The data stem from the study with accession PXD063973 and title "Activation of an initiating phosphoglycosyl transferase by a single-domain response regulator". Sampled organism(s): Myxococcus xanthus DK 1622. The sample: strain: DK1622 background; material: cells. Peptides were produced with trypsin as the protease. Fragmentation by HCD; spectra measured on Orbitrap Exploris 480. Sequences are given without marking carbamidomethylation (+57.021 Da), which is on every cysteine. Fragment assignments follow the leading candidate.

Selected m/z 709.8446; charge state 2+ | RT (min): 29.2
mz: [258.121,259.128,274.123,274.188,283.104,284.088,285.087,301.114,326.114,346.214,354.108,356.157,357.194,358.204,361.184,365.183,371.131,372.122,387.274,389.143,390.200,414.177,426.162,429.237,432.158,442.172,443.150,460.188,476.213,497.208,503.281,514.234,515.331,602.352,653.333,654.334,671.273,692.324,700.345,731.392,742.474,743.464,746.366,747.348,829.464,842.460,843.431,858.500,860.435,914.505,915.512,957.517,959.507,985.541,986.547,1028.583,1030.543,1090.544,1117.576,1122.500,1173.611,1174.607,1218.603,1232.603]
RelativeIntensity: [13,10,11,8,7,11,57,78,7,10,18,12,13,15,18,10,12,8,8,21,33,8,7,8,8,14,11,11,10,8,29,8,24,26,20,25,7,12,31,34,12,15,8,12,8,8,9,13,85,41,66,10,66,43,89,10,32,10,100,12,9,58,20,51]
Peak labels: y4 390.200 | y5 503.281 | y6 602.352 | y7 731.392 | y8 860.435 | y9 959.507 | y10 1030.543 | y11 1117.576 | y12 1232.603 | b3 389.143 | b4 460.188 | y7-H2O^2 357.194 | b3-H2O 371.131 | b4-H2O 442.172 | a2 274.123
Proposed sequence: WDSAVEEVLGDAK (near certain)
Modified residues: none; Monoisotopic mass: 1417.6725 Da; Precursor error: +1.5 ppm; Intensity explained: 37%; Cleavages seen: 9 of 12; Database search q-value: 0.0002; Protein match: Thioredoxin reductase (trxB, Q1DAY1); Specificity: one end was not made by the enzyme; Order not shown by the fragments: G10-K13